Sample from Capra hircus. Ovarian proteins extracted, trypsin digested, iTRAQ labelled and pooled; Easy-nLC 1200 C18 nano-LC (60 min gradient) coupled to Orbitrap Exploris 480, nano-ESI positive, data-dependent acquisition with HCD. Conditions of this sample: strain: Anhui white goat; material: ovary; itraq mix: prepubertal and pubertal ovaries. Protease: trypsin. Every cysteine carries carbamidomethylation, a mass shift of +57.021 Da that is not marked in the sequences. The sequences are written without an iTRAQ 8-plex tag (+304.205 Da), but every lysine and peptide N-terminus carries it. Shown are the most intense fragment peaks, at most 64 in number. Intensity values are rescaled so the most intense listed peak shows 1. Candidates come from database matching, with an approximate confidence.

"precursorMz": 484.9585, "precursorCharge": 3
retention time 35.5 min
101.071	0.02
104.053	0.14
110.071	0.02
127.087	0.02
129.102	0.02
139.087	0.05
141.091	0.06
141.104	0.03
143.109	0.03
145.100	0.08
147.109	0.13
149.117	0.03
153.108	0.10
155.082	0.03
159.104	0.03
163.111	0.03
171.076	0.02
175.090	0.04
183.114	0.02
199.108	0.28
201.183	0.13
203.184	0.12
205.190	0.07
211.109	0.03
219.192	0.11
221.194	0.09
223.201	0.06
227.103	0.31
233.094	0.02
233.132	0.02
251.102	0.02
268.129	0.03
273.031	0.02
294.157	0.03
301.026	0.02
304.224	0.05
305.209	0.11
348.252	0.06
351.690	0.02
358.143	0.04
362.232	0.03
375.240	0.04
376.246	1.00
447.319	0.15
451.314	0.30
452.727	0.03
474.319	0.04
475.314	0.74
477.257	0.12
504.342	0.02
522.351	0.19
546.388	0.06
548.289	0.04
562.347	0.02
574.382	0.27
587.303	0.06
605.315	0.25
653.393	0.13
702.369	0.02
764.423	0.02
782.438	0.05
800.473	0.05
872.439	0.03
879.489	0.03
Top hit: AVVPEMAK
Confidence in the match: secure, 99%
PTMs: only the fixed ones
Precursor mass error: -6.5 ppm
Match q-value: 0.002
Observed mass: 1451.854 Da
Stretches of unproven order: none
Fragment matches:
104.053  imm M
199.108  PE-CO internal
227.103  PE internal
305.209  cleaved tag
348.252  a1
358.143  PEM internal
376.246  b1
447.319  a2
451.314  y1
475.314  b2
504.342  y2-H2O
522.351  y2
546.388  a3
574.382  b3
653.393  y3
764.423  y4-H2O
782.438  y4
800.473  b5
879.489  y5